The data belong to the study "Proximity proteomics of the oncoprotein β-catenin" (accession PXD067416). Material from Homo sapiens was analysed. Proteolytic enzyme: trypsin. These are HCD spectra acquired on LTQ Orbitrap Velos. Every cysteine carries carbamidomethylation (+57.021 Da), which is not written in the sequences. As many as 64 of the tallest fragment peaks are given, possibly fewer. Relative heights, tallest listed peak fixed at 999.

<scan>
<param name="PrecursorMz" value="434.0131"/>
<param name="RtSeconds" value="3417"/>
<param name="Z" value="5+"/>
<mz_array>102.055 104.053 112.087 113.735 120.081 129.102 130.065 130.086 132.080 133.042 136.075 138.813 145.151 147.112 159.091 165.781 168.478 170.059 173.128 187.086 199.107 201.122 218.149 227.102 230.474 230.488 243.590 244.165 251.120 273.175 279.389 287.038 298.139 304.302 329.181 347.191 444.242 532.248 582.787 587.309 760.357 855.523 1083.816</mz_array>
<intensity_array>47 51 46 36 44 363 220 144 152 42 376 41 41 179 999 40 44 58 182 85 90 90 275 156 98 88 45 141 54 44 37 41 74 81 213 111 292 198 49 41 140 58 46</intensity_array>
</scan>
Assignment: RPYDLDRRDDAYWPEAK
How sure: fairly confident, 90%
Precursor mass error: +0.0 ppm; Explained intensity: 67%; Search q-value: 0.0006; Taxon: Homo sapiens; Precursor neutral mass: 2165.029 Da; Order taken from the database: R1-D4, L5-D6, R7-W13
Peaks accounted for: {"147.112": "y1", "218.149": "y2", "347.191": "y3", "444.242": "y4", "532.248": "b4", "760.357": "b6", "129.102": "y1-H2O", "130.086": "y1-NH3", "201.122": "y2-NH3", "329.181": "y3-H2O", "199.107": "int. PE-CO", "227.102": "int. PE", "298.139": "int. PEA", "102.055": "imm(E)", "112.087": "imm(R-NH3)", "136.075": "imm(Y)", "159.091": "imm(W)"}